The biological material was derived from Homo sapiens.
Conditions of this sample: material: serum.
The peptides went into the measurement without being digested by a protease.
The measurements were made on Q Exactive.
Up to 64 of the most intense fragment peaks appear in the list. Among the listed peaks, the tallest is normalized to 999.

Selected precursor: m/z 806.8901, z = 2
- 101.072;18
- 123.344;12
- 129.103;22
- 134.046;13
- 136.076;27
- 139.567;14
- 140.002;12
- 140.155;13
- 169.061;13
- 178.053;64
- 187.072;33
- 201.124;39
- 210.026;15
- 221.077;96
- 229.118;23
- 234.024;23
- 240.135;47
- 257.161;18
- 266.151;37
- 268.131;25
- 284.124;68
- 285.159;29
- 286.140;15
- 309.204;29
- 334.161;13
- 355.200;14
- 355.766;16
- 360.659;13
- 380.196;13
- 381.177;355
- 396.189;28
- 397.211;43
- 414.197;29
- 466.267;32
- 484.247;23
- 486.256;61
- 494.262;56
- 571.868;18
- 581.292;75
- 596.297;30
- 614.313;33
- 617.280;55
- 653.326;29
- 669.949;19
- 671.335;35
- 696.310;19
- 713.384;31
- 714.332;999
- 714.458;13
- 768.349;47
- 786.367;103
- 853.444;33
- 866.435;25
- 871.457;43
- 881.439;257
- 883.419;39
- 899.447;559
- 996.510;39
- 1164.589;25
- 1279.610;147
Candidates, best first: {"EGVQKEDIPPADLSD": "very strong"}
Share of listed intensity explained: 85%
Bond coverage: 11 of 14
Species: Homo sapiens
Precursor neutral mass: 1611.766 Da
Residues the ladder does not order: E1-G2, K5-E6, P10-A11
Assigned peaks: y7 (714.332); b8 (899.447); int PPAD (381.177); b8-H2O (881.439); b12 (1279.610); b7 (786.367); y2 (221.077); int PPADLS (581.292); int PAD (284.124); int KEDI (486.256); int PPADL (494.262); y6 (617.280); b7-H2O (768.349); int PADL (397.211); a8 (871.457); b9 (996.510); int LS (201.124); int PPA (266.151); b6 (671.335); b2 (187.072); int GVQ (285.159); b6-H2O (653.326); b4 (414.197); b4-H2O (396.189); b11 (1164.589); b3-H2O (268.131); int DI (229.118); y7-H2O (696.310); immonium Q (101.072); int QK (257.161); b3 (286.140); y3 (334.161); y1 (134.046); b2-H2O (169.061)